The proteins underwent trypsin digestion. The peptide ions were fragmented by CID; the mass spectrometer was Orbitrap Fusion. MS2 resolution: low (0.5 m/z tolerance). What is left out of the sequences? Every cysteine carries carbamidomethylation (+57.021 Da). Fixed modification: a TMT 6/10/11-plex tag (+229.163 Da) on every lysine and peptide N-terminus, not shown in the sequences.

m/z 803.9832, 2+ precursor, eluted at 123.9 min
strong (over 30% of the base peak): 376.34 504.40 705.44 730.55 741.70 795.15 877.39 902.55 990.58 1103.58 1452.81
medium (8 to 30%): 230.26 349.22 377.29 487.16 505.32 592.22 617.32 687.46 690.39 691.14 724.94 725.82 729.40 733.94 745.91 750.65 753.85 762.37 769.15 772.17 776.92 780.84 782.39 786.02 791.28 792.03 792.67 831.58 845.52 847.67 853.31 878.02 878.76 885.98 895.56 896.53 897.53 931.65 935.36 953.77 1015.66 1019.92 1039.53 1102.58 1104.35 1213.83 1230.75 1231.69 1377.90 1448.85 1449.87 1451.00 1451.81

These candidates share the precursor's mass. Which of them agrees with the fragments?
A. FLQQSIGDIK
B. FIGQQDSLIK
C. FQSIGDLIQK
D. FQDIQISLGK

C, peptide FQSIGDLIQK.

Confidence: 99%
Ions assigned:
m/z 730.55: y4
m/z 877.39: b6
m/z 795.15: p-18^2+
m/z 504.40: y2
m/z 902.55: y6
m/z 1103.58: b8
m/z 376.34: y1
m/z 705.44: b4
m/z 990.58: b7
m/z 505.32: b2
m/z 1231.69: b9
m/z 1015.66: y7
m/z 617.32: y3
m/z 592.22: b3
m/z 1102.58: y8
m/z 377.29: b1
m/z 762.37: b5
m/z 687.46: b4-18
m/z 845.52: y5
m/z 1230.75: y9
m/z 349.22: a1